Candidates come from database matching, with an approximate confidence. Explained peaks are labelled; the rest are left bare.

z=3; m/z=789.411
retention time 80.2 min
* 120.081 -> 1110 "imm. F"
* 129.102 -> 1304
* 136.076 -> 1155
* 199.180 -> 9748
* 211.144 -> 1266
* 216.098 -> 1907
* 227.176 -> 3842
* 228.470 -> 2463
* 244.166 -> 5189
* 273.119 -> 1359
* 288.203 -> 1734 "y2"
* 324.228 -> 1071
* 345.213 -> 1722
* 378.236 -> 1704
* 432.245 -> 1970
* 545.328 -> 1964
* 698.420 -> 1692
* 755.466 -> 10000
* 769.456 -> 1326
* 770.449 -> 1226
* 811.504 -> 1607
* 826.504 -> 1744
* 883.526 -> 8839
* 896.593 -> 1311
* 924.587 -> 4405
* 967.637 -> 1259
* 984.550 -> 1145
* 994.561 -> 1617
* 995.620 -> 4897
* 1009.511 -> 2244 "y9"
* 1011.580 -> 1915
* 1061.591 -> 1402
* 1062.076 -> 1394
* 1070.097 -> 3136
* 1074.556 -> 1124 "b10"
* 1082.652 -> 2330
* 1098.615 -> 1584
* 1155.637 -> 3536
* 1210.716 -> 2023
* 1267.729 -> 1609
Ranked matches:
1. NPVHVIGVEEPSVGASMLFDIR [tentative]
Probably co-isolated: LLSLDRLLASQGSQGAPLLSTPK, charge 3, m/z 789.12; its peaks: b2 227.176, y2 244.166, y3 345.213, y4 432.245, y5 545.328, b6 698.420, y7 755.466, b7 811.504, y8 826.504, y9 883.526, b8 924.587, b9 995.620, y10 1011.580, b10 1082.652, y11 1098.615, y12 1155.637, b11 1210.716, b12 1267.729

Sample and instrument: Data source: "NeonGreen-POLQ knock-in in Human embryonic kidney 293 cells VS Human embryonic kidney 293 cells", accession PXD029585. Sample source (organism): Homo sapiens. Pull-down of endogenously NeonGreen-tagged DNA polymerase theta (Polθ) from nuclear extracts of HEK-293T knock-in cells to identify its binding partners, compared with the same beads incubated in extracts of untagged parental HEK cells. The study addresses how Polθ repairs DNA double-strand breaks in mitosis and interacts with homologous recombination proteins; three independent experiments were analysed. Conditions of this sample: strain: HEK-293T; material: nuclear extract; extract: mNeonGreen-Trap immunoprecipitation. Proteolytic enzyme: trypsin. Instrument: Orbitrap Exploris 480; fragmentation: HCD.